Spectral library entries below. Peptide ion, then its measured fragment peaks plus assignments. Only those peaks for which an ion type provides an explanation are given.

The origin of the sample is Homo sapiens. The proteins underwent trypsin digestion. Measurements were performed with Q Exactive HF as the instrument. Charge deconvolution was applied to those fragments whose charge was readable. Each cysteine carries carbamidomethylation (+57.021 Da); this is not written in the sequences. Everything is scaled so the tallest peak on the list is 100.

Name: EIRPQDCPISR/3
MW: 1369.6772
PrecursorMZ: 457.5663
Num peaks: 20
133.043 30 Imm-C(cam)
175.119 26 y1
183.113 7 internal IS-H2O
201.123 6 internal IS
215.139 9 a2
228.134 6 y4-NH3²⁺
236.647 24 y4²⁺
262.151 20 y2
341.145 7 internal PQD
371.240 10 a3
375.235 23 y3
381.224 25 b3-H2O
472.288 100 y4
495.303 18 internal IRPQ
606.336 26 b5-H2O
632.318 10 y5
721.362 55 b6-H2O
739.372 10 b6
881.393 7 b7-H2O
1128.557 13 y9
ID confidence: very strong

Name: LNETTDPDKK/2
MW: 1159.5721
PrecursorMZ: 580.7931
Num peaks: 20
129.102 24 y1-H2O
147.113 13 y1
200.139 12 a2
211.108 22 b2-NH3
216.098 5 internal NE-CO
228.134 56 b2
244.093 18 internal NE
275.207 33 y2
340.150 10 b3-NH3
341.182 16 internal PDK
357.177 14 b3
458.225 5 b4
487.287 100 y4
602.313 8 y5
674.300 6 b6
703.364 14 y6
804.409 50 y7
915.441 10 y8-H2O
933.451 37 y8
1047.493 28 y9
ID confidence: very strong

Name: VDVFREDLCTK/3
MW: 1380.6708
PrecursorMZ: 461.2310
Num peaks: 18
120.081 5 Imm-F
129.102 12 y1-H2O
130.086 8 y1-NH3
133.043 6 Imm-C(cam)
147.113 12 y1
187.108 18 a2
215.103 11 b2
230.150 4 y2-H2O
248.160 12 y2
408.191 5 y3
521.276 8 y4
548.246 2 internal FRED
765.343 2 y6
1068.514 23 y8
1149.573 3 y9-H2O
1167.582 57 y9
1264.594 8 y10-H2O
1282.609 100 y10
ID confidence: very strong

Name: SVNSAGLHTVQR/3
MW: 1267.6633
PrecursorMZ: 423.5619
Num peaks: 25
110.072 8 Imm-H
143.118 11 internal GL-CO
159.113 100 a2
171.113 6 internal GL
174.087 6 internal NS-CO
175.119 11 y1
187.108 18 b2
202.082 10 internal NS
216.098 2 internal SAG
273.119 3 internal NSA
303.177 2 y2
330.140 4 internal NSAG
402.246 4 y3
432.245 3 y8-H2O²⁺
503.293 18 y4
532.783 7 y10-H2O²⁺
622.341 8 y5-H2O
640.352 41 y5
753.437 6 y6
810.457 32 y7
881.495 20 y8
950.516 6 y9-H2O
968.526 15 y9
1065.542 16 y10-NH3
1082.569 26 y10
ID confidence: very strong